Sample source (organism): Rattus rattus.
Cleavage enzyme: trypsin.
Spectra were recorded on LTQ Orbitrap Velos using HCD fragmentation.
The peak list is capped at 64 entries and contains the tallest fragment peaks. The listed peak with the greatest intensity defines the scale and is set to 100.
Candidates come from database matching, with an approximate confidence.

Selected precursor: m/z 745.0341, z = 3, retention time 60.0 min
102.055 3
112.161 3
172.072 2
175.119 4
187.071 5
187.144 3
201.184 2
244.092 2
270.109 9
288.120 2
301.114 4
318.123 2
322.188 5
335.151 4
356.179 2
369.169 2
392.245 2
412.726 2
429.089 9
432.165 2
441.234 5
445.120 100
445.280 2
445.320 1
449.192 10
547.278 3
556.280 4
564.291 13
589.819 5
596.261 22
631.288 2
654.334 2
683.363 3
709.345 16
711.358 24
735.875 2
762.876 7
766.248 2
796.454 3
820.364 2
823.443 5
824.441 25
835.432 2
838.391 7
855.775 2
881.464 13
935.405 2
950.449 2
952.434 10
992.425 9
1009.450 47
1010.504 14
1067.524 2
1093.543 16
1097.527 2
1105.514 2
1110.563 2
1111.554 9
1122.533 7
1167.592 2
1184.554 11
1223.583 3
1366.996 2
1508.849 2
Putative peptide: (+304.21)-SGDFLGETIGNELFNC(+57.02)R
Assignment confidence: firm
Molecular formula: C89[13C]7H149N26[15N]O32S
Matched intensity: 61%
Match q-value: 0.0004
Source protein: Ubiquitin carboxyl-terminal hydrolase 34 (Usp34, A0A8I5ZVK3)
Protein positions: 756-772
Neutral mass: 2232.080 Da
Identified fragments: y1 +R (175.119), y2 +C(+57.02) (335.151), y3 +N (449.192), y4 +F (596.261), y5 +L (709.345), y6 +E (838.391), y7 +N (952.434), y8 +G (1009.450), y9 +I (1122.533), y10 +T (1223.583), b1 +(+304.21)-S (392.245), b3 +GD (564.291), b4 +F (711.358), b5 +L (824.441), b6 +G (881.464), b7 +E (1010.504), b8 +T (1111.554), y2-17 (318.123), y3-17 (432.165), y6-18 (820.364), y7-17 (935.405), y8-17 (992.425), y9-17 (1105.514), b8-18 (1093.543), a4 (683.363), a5 (796.454), GN internal (172.072), GE internal (187.071), NE internal (244.092), GET-18 internal (270.109), GET internal (288.120), GNE internal (301.114), imm. E (102.055)